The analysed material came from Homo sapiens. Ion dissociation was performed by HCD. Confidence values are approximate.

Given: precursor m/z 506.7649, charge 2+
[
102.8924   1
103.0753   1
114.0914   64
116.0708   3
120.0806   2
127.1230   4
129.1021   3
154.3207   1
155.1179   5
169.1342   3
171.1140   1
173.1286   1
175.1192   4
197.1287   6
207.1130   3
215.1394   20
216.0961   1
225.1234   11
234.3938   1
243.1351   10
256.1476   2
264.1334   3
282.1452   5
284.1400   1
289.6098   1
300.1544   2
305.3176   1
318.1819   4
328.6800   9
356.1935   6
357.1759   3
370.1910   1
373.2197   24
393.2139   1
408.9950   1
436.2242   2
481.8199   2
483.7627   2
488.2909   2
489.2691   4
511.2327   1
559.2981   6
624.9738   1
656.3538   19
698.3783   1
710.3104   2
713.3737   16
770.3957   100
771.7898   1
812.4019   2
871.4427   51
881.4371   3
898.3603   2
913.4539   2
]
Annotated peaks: 175.1192 -> y1 +R, 373.2197 -> y3 +PT, 559.2981 -> y4 +W, 656.3538 -> y5 +P, 328.6800 -> y5^2, 713.3737 -> y6 +G, 770.3957 -> y7 +G, 871.4427 -> y8 +T, 436.2242 -> y8^2, 243.1351 -> b2 +(ac)-VT, 300.1544 -> b3 +G, 357.1759 -> b4 +G, 356.1935 -> y3-17, 225.1234 -> b2-18, 282.1452 -> b3-18, 114.0914 -> a1, 215.1394 -> a2, 216.0961 -> internal TGG, 284.1400 -> internal PW
Candidate peptides:
  (ac)-VTGGPWPTR, probability 0.99
Elemental formula: C46H69N13O13
Precursor mass error: +1.4 ppm
Bond coverage: 7 of 8
From protein: Marginal zone B- and B1-cell-specific protein (MZB1, Q8WU39)
Organism: Homo sapiens
Precursor neutral mass: 1011.515 Da
Order not fixed by the main ion series: P7-T8